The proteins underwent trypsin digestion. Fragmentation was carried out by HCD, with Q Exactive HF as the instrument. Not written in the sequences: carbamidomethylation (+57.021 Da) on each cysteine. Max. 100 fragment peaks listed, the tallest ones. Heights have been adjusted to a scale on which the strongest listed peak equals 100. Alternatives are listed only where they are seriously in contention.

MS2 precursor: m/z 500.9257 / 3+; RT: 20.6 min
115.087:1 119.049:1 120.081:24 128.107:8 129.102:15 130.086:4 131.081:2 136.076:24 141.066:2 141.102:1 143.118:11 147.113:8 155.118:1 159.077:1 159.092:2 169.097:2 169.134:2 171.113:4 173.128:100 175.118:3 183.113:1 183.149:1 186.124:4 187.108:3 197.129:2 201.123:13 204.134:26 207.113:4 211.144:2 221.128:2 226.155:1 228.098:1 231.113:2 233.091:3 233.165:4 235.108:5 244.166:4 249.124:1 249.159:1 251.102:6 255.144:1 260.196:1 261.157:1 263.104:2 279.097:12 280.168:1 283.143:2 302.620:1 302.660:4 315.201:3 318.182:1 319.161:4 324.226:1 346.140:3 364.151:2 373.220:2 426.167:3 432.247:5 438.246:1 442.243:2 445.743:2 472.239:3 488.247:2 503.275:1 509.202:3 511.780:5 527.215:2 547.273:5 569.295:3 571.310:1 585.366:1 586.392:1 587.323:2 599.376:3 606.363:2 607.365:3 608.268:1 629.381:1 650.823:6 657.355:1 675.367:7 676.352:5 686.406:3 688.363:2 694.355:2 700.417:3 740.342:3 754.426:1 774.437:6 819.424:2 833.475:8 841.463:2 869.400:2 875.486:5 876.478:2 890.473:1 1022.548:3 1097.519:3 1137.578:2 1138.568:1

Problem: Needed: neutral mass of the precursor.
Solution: First m/z − 1.00728, then × 3: 1499.755 Da.

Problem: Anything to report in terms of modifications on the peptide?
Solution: Negative.

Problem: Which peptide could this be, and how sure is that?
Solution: SIYDFTVKDIDGK (confident)

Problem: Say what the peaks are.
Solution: 173.128 -> a2, 204.134 -> y2, 120.081 -> Imm-F, 136.076 -> Imm-Y, 129.102 -> y1-H2O, 201.123 -> b2, 279.097 -> int(YD), 147.113 -> y1, 675.367 -> y6, 251.102 -> int(YD-CO), 774.437 -> y7, 650.823 -> y11²⁺, 875.486 -> y8, 547.273 -> y5, 235.108 -> int(DF-CO), 511.780 -> y9²⁺, 432.247 -> y4, 319.161 -> y3, 130.086 -> y1-NH3, 186.124 -> y2-H2O, 472.239 -> int(KDID), 1022.548 -> y9, 426.167 -> int(YDF), 346.140 -> int(DFT-H2O), 569.295 -> y10²⁺, 187.108 -> y2-NH3, 527.215 -> int(YDFT), 1137.578 -> y10, 364.151 -> int(DFT), 221.128 -> int(FT-CO), 263.104 -> int(DF), 231.113 -> int(FT-H2O), 249.124 -> int(FT), 657.355 -> y6-H2O, 438.246 -> y8²⁺, 608.268 -> b5-H2O, 183.113 -> b2-H2O

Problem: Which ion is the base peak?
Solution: m/z 173.128 is due to a2, that is, the first 2 residues (SI), charge 1+, minus CO.

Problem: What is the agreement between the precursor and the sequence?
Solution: Error in ppm: +3.0 (calculated m/z 500.9242).

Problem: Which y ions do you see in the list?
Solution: y1, y2, y3, y4, y5, y6, y7, y8, y9, y10 and y11.

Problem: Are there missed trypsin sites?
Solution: 1 in total, after K8.